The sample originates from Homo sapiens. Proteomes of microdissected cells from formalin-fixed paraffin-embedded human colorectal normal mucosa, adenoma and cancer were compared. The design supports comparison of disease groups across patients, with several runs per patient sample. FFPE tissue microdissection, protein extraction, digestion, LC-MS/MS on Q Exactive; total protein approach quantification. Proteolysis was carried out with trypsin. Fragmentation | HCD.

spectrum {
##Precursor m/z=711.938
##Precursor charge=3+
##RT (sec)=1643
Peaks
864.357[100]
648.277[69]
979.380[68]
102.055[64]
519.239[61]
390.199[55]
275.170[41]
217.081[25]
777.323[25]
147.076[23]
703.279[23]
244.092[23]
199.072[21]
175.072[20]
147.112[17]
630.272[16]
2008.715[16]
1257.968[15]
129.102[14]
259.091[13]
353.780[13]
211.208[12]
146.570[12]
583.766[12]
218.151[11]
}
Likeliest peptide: SSSGSTDSEESTDSEEEDGAK, 99%
Mods: none
Molecular formula: C79H124N22O47
Share of listed intensity explained: 87%
Cleavages seen: 10 of 20
Source protein: Serine/threonine-protein phosphatase 6 regulatory subunit 3 (PPP6R3, Q5H9R7)
Position in protein: 638-658
Species: Homo sapiens
Measured neutral mass: 2132.792 Da
Order taken from the database: S3-T12
Annotation:
ion	m/z
y8	864.357
y6	648.277
y9	979.380
immonium E	102.055
y5	519.239
y4	390.199
y3	275.170
int. TD	217.081
y7	777.323
a2	147.076
b3-H2O	244.092
int. TD-H2O	199.072
b2	175.072
y1	147.112
y6-H2O	630.272
y1-H2O	129.102
int. EE	259.091
y2	218.151